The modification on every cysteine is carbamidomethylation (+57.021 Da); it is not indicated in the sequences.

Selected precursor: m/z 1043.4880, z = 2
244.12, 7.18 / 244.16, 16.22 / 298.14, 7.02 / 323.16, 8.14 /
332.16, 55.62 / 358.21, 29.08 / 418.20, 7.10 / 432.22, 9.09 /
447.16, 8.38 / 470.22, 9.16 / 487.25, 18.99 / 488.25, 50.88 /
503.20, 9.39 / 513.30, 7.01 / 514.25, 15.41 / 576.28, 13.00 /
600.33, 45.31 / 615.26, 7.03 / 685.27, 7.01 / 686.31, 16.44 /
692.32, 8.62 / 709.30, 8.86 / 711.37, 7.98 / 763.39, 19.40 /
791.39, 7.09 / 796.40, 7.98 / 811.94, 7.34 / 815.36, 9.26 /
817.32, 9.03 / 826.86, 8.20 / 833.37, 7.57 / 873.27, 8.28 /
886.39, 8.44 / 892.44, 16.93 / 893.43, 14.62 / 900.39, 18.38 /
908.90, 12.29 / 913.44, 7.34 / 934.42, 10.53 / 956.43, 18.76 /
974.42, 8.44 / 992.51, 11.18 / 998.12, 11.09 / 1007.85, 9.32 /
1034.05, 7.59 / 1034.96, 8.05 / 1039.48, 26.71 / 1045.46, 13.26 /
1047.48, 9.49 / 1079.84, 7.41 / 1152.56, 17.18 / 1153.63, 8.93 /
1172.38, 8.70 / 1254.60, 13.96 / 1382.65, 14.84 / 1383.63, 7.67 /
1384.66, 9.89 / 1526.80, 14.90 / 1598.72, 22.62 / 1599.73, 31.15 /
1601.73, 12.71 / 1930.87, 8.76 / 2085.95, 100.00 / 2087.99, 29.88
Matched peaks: y(2) at 244.16; y(3) at 358.21; y(4)-NH3 at 470.22; y(4) at 487.25; b(4) at 488.25; y(5) at 600.33; b(6)-H2O at 686.31; y(6) at 763.39; b(7)-H2O at 815.36; b(7) at 833.37; y(7) at 892.44; y(14)-NH3++ at 900.39; y(14)++ at 908.90; b(8) at 934.42; y(15)-H2O++ at 956.43; y(8) at 1039.48; y(9) at 1152.56; y(11) at 1382.65; y(13) at 1598.72; b(13) at 1599.73
Plausible peptides: {"GVIW(+31.99)SEETLM(+15.99)EYLENPK": "90%"}
PTMs: dioxidation on W4 and oxidation on M10
Molecular formula: C92H140N20O33S
Calculated mass: 2084.9612 Da
Error: +0.1 ppm
Source protein: Cytochrome c, testis-specific (Cyct, P00015)
Position in protein: 57-73
Species: Mus musculus
Neutral mass: 2084.961 Da
Order taken from the database: G1-I3, S5-E6, P16-K17

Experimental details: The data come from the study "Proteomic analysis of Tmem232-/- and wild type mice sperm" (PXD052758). The sample was obtained from Mus musculus. Conditions of this sample: material: sperm from caudal epididymis; time: 8 weeks old; multiplexed genotypes: Tmem232 knockout and wild type. Proteolytic enzyme: trypsin. Spectra from timsTOF Pro. Charge deconvolution was applied to those fragments whose charge was readable.